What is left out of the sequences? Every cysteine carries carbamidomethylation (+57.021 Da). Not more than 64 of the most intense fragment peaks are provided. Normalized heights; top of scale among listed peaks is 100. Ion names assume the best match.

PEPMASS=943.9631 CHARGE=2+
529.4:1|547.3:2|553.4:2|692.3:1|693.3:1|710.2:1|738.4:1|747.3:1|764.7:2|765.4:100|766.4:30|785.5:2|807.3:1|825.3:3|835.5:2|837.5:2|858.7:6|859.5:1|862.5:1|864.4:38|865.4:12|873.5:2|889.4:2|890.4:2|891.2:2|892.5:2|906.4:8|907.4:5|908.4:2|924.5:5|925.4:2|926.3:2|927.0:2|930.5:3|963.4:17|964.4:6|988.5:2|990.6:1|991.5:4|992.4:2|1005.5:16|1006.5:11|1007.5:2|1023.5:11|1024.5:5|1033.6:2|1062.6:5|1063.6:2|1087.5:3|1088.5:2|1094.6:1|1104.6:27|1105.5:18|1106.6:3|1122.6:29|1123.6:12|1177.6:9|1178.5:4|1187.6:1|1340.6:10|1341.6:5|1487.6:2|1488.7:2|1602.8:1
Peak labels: y6 = 765.4; y7 = 864.4; y8 = 963.4; y9 = 1062.6; y10 = 1177.6; y11 = 1340.6; y12 = 1487.6; b7 = 825.3; b8 = 924.5; b9 = 1023.5; b10 = 1122.6; b8-H2O = 906.4; b9-H2O = 1005.5; b10-H2O = 1104.6; y6 13C = 766.4; y7 13C = 865.4; b8 13C = 925.4; y8 13C = 964.4; b9 13C = 1024.5; y9 13C = 1063.6; b10 13C = 1123.6; y10 13C = 1178.5; y11 13C = 1341.6; y12 13C = 1488.7
Candidate peptides:
- ATINFYDVVVPDDQYK (high, 99%)
Mods: none; Calculated monoisotopic mass: 1885.9098 Da; Share of listed intensity explained: 77%; Bond coverage: 7 of 15; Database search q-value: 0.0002; Taxon: Ceratopteris richardii; Neutral mass: 1885.912 Da; Residues whose order the peaks leave open: A1-N4, P11-K16

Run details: In terms of species, the sample is from Ceratopteris richardii. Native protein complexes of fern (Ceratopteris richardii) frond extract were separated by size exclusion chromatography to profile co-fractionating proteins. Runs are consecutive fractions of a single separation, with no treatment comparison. Sample details: run type: fraction series; material: frond extract; extract: native extract, size exclusion chromatography. enzyme=trypsin. The peptides were measured on Orbitrap Fusion. Fragments were measured at unit resolution, so match them within 0.5 m/z.